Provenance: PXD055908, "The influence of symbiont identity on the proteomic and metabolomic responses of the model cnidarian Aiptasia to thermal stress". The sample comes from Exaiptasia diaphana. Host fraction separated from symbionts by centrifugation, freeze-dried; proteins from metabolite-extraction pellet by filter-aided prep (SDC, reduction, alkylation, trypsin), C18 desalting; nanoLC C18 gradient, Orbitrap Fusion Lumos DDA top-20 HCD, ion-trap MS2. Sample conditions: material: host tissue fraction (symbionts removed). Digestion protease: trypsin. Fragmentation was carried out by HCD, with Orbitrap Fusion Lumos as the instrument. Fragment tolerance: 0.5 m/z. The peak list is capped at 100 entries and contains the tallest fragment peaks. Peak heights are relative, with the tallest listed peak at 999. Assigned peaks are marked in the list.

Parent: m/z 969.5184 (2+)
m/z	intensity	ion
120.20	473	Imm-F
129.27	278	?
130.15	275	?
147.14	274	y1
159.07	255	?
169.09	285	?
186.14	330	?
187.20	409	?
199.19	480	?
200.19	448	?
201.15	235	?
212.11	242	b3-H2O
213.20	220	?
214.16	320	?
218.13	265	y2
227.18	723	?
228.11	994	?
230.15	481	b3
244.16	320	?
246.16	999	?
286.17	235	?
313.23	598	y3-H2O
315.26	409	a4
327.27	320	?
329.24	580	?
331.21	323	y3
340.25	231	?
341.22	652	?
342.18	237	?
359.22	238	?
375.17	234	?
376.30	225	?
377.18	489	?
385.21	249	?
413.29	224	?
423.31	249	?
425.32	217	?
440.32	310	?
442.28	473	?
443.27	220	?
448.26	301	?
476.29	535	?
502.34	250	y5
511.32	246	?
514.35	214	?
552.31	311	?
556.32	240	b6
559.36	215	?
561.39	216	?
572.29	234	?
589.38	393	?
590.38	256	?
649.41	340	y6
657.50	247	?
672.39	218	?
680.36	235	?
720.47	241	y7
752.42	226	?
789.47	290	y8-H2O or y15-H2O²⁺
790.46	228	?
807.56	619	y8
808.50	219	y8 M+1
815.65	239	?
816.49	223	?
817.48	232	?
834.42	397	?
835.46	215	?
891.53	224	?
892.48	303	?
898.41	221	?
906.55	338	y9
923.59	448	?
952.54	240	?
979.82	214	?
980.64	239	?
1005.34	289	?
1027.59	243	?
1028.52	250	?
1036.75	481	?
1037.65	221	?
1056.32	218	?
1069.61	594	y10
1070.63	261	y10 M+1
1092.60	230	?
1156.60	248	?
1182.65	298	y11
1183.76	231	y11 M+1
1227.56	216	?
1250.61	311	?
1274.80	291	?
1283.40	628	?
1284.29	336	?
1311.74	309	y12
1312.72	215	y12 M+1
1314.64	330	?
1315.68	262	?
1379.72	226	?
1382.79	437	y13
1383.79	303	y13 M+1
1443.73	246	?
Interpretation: AASLNVAELYVSAFGNLAK
Probability correct: 99%
Mods: none
Molecular formula: C88H140N22O27
Calculated mass: 1937.0258 Da
Mass error: -1.8 ppm
Matched intensity: 25%
From protein: Band 7 domain-containing protein (A0A913XID7)
Protein positions: 286-304
Species: Exaiptasia diaphana
Precursor neutral mass: 1937.022 Da
Order taken from the database: A1-S3, L4-V6, G15-N16